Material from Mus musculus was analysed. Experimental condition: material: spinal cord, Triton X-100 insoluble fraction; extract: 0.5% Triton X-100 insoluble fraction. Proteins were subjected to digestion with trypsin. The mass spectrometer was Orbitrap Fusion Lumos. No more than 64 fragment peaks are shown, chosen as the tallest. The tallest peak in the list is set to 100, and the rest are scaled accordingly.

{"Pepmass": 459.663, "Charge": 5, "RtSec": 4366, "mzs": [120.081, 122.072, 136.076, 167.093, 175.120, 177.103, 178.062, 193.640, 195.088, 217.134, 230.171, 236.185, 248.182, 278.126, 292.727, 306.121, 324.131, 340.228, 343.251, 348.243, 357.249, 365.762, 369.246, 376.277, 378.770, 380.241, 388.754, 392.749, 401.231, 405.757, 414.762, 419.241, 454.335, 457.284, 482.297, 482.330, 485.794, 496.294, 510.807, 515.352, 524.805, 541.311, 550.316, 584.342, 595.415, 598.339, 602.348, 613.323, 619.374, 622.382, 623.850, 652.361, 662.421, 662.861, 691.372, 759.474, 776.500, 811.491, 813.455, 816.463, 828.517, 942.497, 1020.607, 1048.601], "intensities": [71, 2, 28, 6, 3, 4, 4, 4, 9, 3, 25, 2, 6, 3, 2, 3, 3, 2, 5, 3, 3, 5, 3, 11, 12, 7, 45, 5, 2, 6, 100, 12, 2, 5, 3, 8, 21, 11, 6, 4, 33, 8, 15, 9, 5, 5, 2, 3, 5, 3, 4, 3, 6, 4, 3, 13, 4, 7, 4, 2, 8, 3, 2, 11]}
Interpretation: (tmt)-RILTDYGFEGHPFRK(tmt)
Probability: 0.99
Runners-up: n/a
Formula: C101[13C]8H166N26[15N]2O26 | Share of listed intensity explained: 82% | Bond coverage: 11 of 14 | Taxon: Mus musculus | Precursor neutral mass: 2293.279 Da
What each peak is:
mz,ion
414.762,b5^2+
120.081,F immonium
388.754,y4^2+
524.805,b7^2+
136.076,Y immonium
230.171,tag ion
485.794,y6^2+
550.316,y7^2+
759.474,y4-NH3
376.277,y1
496.294,b6^2+
1048.601,b7
195.088,internal GH
482.330,b2-NH3
828.517,b5
541.311,y7-H2O^2+
811.491,b5-NH3
380.241,y4-NH3^2+
167.093,internal GH-CO
405.757,b5-H2O^2+
662.421,y3-NH3
595.415,b3-NH3
457.284,y5^2+
598.339,b8^2+
776.500,y4
193.640,b1^2+
623.850,y8^2+
662.861,b9^2+
515.352,y2-NH3
691.372,b10^2+
357.249,b4^2+
652.361,y9^2+
306.121,internal EGH-H2O
324.131,internal EGH
348.243,b4-H2O^2+
1020.607,a7
401.231,internal PFR
340.228,y3^2+